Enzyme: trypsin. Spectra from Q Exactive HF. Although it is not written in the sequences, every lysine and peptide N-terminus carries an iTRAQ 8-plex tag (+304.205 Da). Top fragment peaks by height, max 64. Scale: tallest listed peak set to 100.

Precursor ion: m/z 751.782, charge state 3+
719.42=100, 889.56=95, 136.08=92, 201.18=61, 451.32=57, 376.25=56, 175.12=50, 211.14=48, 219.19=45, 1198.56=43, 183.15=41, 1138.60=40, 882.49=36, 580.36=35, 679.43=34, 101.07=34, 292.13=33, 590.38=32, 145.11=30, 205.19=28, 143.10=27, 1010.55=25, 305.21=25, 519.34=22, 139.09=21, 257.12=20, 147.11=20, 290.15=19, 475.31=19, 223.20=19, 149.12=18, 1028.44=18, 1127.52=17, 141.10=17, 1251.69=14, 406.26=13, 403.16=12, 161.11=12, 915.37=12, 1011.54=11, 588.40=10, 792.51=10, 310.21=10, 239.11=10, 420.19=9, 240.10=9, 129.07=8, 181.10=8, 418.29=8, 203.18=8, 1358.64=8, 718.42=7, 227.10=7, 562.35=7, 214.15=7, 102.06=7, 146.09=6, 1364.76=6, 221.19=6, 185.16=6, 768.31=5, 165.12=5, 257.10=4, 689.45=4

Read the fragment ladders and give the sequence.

The neutral mass is 2252.324 Da for the 3+ precursor at m/z 751.782.

y ions, from the C-terminus, starting at water plus a proton (19.018):
y1 451.32: +432.30 = K(+304.21)
y2 580.36: +129.04 = E
y3 679.43: +99.07 = V
y4 792.51: +113.08 = L/I
y5 889.56: +97.05 = P
From the last y ion to the whole peptide (MH+): 1363.77 = an unresolved gap

b ions: N-terminus first, starting mass one proton (1.007):
b1 406.26: +405.25 = T with the terminal +304.21
b2 519.34: +113.08 = L/I
b3 590.38: +71.04 = A
b4 719.42: +129.04 = E
b5 882.49: +163.07 = Y
b6 1010.55: +128.06 = Q
b7 1138.60: +128.05 = Q
b8 1251.69: +113.09 = L/I
b9 1364.76: +113.07 = L/I

Spectrum assigned to TLAEYQQLIPLVEK (calc. 2252.324 Da). Caveat: nothing in these steps tells L from I.

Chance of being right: 99%
Annotation:
y1	451.32
y2	580.36
y3	679.43
y4	792.51
y5	889.56
b1	406.26
b2	519.34
b3	590.38
b4	719.42
b5	882.49
b6	1010.55
b7	1138.60
b8	1251.69
b9	1364.76
y2-H2O	562.35
internal IP-CO	183.15
internal IP	211.14
internal QQ	257.12
internal YQ	292.13
internal PLV	310.21
internal YQQ	420.19
imm Q	101.07
imm E	102.06
imm Y	136.08
intact tag	305.21